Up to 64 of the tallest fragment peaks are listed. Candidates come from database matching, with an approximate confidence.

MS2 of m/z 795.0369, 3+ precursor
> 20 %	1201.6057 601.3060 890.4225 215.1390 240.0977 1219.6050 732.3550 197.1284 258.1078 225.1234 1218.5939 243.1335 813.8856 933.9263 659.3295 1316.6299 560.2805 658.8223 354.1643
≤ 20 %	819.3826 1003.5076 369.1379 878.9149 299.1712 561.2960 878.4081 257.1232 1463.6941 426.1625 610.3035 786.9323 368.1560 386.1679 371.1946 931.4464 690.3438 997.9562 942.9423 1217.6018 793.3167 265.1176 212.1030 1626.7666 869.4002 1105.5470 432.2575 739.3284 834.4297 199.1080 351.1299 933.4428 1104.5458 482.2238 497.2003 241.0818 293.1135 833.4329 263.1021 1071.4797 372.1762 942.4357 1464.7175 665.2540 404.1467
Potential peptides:
1) ELEQQEYFDPTIAEEEREK | 0.99
Mods: none
Formula: C103H155N25O40
Calculated mass: 2382.0863 Da
Annotation: 199.1080 int PT, 215.1390 a2, 225.1234 b2-H2O, 240.0977 int EQ-H2O, 243.1335 b2, 257.1232 int QQ, 258.1078 int EQ, 263.1021 int FD, 265.1176 int EY-CO, 293.1135 int EY, 354.1643 b3-H2O, 368.1560 int EQQ-H2O, 371.1946 int LEQ, 372.1762 b3, 386.1679 int EQQ, 426.1625 int YFD, 432.2575 y3, 482.2238 b4-H2O, 561.2960 y4, 601.3060 y10^2, 658.8223 y11^2, 659.3295 y11^2 iso1, 690.3438 y5, 732.3550 y12^2, 739.3284 b6-H2O, 813.8856 y13^2, 819.3826 y6, 869.4002 y14-H2O^2, 878.4081 y14^2, 878.9149 y14^2 iso1, 890.4225 y7, 933.9263 y15-NH3^2, 942.4357 y15^2, 942.9423 y15^2 iso1, 997.9562 y16-NH3^2, 1003.5076 y8, 1104.5458 y9, 1105.5470 y9 iso1, 1201.6057 y10, 1316.6299 y11, 1463.6941 y12, 1626.7666 y13

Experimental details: Biological source: Arabidopsis thaliana. Sample conditions: material: seedlings; time: 8 days growth, 6 h biotin labelling; medium: liquid medium; extract: streptavidin-purified biotinylated proteins, on-bead trypsin digest. Protease: trypsin. Which instrument? Q Exactive Plus.